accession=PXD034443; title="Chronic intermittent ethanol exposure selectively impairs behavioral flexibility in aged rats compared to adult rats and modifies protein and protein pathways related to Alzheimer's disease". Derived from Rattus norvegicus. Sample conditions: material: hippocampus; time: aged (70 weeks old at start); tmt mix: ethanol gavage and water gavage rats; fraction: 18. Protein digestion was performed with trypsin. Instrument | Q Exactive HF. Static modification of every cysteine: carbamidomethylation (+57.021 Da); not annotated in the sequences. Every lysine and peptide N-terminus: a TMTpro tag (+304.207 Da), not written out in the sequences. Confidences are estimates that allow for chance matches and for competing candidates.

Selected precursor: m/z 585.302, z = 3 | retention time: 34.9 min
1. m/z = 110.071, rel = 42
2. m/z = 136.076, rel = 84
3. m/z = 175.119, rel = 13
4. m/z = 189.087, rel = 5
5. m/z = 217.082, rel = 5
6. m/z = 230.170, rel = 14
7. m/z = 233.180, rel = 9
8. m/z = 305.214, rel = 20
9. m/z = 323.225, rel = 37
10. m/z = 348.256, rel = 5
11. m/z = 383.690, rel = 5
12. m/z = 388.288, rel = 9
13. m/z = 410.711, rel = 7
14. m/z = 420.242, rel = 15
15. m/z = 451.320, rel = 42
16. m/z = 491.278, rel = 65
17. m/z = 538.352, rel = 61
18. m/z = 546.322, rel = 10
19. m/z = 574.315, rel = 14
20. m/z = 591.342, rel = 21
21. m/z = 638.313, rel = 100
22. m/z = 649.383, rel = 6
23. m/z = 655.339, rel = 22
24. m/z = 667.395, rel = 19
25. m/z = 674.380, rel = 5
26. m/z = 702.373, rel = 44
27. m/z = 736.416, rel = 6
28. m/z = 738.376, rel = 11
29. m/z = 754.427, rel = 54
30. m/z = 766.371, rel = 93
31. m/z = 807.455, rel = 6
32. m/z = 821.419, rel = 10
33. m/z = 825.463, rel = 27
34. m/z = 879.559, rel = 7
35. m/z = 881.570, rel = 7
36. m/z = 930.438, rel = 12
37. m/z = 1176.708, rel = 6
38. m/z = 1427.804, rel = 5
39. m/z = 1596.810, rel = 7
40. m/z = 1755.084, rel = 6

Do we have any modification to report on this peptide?
Yes. Present: oxidation on M3.

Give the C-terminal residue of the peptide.
Lysine [K].

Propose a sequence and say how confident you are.
1. DAM[Oxidation]QYASESK (confidence 99%)

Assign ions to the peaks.
136.076: imm(Y); 189.087: internal SE-CO; 217.082: internal SE; 305.214: cleaved tag; 420.242: b1; 451.320: y1; 491.278: b2; 538.352: y2; 574.315: b3-CH4SO; 638.313: b3; 649.383: y3-H2O; 667.395: y3; 702.373: b4-CH4SO; 736.416: y4-H2O; 738.376: a4; 754.427: y4; 766.371: b4; 807.455: y5-H2O; 825.463: y5

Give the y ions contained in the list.
y1, y2, y3, y4 and y5.

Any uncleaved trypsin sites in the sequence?
No missed sites.

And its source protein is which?
Clathrin heavy chain 1 (Cltc, P11442), residues 1536 to 1545.

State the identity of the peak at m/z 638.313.
The peak at m/z 638.313 belongs to b3, i.e. the first 3 residues (DAM), charge 1+.